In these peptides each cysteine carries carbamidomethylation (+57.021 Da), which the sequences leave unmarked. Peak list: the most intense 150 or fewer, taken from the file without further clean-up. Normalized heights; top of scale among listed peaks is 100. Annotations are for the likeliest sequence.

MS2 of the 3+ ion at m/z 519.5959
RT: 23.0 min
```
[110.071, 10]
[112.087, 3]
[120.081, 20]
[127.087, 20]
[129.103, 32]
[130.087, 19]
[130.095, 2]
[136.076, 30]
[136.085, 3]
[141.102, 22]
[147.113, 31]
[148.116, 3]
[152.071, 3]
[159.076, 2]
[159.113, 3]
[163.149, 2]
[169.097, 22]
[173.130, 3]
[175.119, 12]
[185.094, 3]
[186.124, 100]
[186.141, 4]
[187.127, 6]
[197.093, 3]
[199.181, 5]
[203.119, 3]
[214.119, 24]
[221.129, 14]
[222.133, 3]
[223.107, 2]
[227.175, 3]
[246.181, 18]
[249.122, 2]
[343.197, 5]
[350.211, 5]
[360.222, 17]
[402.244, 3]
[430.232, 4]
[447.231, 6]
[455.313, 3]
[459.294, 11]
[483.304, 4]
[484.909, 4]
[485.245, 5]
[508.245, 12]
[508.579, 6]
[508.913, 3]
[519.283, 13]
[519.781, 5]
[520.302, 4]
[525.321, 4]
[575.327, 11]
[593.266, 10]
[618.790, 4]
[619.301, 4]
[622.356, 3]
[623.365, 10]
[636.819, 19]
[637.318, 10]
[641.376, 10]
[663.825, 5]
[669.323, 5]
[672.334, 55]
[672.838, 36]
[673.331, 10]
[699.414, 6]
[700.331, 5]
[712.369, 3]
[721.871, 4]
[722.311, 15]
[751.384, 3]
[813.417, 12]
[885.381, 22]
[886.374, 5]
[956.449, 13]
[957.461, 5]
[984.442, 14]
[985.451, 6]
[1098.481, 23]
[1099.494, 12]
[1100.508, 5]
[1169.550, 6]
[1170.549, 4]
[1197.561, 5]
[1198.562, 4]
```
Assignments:
ion	m/z
a2	186.124
y11++	672.334
y11++ 13C	672.838
y1-H2O	129.103
y1	147.113
Y immonium	136.076
b2	214.119
b9	1098.481
y1-NH3	130.087
y10++	636.819
y2	246.181
y3	360.222
b9 13C	1099.494
y4	459.294
y10++ 13C	637.318
a2 13C	187.127
y3-NH3	343.197
b10	1197.561
y11-NH3++	663.825
b10 13C	1198.562
y12++	721.871
y6	751.384
y5	622.356
y1 13C	148.116
R-NH3 immonium	112.087
b2-NH3	197.093
internal-AS	159.076
Sequences that fit: {"NVASRYDEYVNVK": "99%"}
Mods: none; Molecular formula: C68H105N19O23; Theoretical neutral mass: 1555.7631 Da; Error: +1.8 ppm; Intensity explained: 53%; Cleavages seen: 9 of 12; Species: Mus musculus; Residues the ladder does not order: S4-D7
Likely interfering peptide: VRGAVASVTFDDFHKNSAR, charge 4, m/z 520.02; its peaks: y1 175.119, y4 447.231, b5 483.304, y5 575.327, b7 641.376

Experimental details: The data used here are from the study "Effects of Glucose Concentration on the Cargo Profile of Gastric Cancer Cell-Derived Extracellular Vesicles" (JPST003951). Sample from Mus musculus. The sample: strain: GAN-KP gastric cancer cells; material: extracellular vesicles from conditioned medium. Proteolysis was carried out with trypsin. What were the spectra measured on? Q Exactive.